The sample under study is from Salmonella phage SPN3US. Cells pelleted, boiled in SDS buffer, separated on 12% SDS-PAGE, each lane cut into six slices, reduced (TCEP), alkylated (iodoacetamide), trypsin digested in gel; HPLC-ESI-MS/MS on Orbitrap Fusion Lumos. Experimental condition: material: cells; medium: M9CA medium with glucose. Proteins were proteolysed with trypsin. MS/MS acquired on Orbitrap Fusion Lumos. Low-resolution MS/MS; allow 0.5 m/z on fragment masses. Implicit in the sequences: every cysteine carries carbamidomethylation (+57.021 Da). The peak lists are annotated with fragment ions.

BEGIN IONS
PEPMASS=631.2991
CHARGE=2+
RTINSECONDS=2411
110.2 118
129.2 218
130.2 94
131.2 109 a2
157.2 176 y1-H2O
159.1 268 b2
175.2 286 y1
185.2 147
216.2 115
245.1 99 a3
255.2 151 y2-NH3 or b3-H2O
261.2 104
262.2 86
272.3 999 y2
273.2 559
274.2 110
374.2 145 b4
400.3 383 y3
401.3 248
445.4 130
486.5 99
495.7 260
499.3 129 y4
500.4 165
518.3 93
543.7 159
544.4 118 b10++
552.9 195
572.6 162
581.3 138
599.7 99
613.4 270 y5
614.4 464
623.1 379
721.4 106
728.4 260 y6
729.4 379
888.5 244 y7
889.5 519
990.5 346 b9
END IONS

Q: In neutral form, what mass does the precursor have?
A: 1260.584 Da, i.e. (m/z − 1.00728) × 2.

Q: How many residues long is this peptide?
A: 11 residues long.

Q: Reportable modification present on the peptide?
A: No modification to report.

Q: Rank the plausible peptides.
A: {"TGNTCDNVKPR": 0.99}

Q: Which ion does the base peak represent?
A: The m/z 272.3 peak is y2, meaning the last 2 residues (PR), charge 1+.

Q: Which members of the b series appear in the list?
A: b2, b4, b9 and b10.

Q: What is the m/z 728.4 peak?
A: The ion y6 accounts for m/z 728.4: the last 6 residues (DNVKPR), charge 1+.

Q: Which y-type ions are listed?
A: y1, y2, y3, y4, y5, y6 and y7.